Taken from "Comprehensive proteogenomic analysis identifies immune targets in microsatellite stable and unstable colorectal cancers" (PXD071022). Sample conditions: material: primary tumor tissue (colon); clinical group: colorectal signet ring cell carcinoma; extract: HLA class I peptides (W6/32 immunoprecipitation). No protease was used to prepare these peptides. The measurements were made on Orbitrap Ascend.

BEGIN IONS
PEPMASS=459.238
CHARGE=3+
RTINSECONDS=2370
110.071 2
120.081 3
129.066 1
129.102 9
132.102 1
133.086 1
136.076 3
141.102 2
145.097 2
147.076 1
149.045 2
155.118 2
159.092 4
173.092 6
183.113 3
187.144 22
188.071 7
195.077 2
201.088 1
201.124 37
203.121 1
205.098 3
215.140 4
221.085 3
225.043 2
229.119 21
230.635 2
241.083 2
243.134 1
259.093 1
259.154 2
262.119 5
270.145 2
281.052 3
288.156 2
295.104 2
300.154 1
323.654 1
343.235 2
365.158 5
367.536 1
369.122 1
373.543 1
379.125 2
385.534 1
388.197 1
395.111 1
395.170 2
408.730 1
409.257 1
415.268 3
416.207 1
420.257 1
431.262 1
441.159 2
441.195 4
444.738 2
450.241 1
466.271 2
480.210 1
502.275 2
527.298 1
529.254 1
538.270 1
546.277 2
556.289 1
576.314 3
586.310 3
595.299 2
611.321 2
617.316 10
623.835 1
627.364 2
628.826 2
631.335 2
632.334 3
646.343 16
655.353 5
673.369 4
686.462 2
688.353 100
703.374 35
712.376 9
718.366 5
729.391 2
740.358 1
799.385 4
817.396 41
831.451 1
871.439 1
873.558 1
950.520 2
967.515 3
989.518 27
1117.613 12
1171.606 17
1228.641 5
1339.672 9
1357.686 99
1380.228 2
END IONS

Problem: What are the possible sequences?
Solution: EEKTLEERRW
Reliability: very strong

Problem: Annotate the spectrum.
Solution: 205.10: y1+, 259.15: y3++, 646.34: y4+, 388.20: y5++, 444.74: y6++, 989.52: y7+, 1117.61: y8+, 623.84: y9++, 259.09: b2+, 1171.61: b9+, 586.31: b9++, 871.44: y6-NH3+, 1228.64: y9-H2O+, 241.08: b2-H2O+, 159.09: imm(W)
Probably mixed in: VEAARGAGW/2 at m/z 458.74, with 229.12: b2+, 262.12: y2+, 300.15: b3+, 527.30: b5+, 546.28: y5+, 617.32: y6+, 655.35: b7+, 688.35: y7+, 712.38: b8+, 817.40: y8+